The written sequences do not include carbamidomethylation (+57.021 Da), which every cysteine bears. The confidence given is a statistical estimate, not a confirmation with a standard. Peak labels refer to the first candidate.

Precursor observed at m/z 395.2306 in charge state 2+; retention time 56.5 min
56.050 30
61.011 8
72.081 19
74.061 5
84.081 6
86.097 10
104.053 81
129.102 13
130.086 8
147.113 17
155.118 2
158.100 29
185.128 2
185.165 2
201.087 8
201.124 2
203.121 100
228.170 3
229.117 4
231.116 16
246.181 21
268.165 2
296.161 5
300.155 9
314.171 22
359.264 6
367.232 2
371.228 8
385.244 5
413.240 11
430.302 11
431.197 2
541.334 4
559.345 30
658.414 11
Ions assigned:
ion	m/z
y1	147.113
y2	246.181
y3	359.264
y4	430.302
y5	559.345
y6	658.414
b2	231.116
b4	431.197
y1-H2O	129.102
y1-NH3	130.086
y2-H2O	228.170
y5-H2O	541.334
a2	203.121
int AL	185.128
int EA	201.087
int VE-CO	201.124
int VE	229.117
int EAL-H2O	296.161
int VEA	300.155
int EAL	314.171
int VEAL	413.240
immonium V	72.081
immonium K-NH3	84.081
immonium L/I	86.097
immonium M	104.053
Top hit: MVEALVK
Assignment confidence: secure, 99%
Next best: nothing close
Modifications: none; Molecular formula: C35H64N8O10S; Monoisotopic mass: 788.4466 Da; Precursor error: +0.0 ppm; Cleavages seen: 6 of 6; Order taken from the database: none

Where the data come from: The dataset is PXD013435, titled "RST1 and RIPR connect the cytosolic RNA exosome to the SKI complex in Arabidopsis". The sample was sourced from Arabidopsis thaliana. Sample conditions: strain: Col-0; material: flower buds. The peptides result from digestion with trypsin. Recorded on Q Exactive.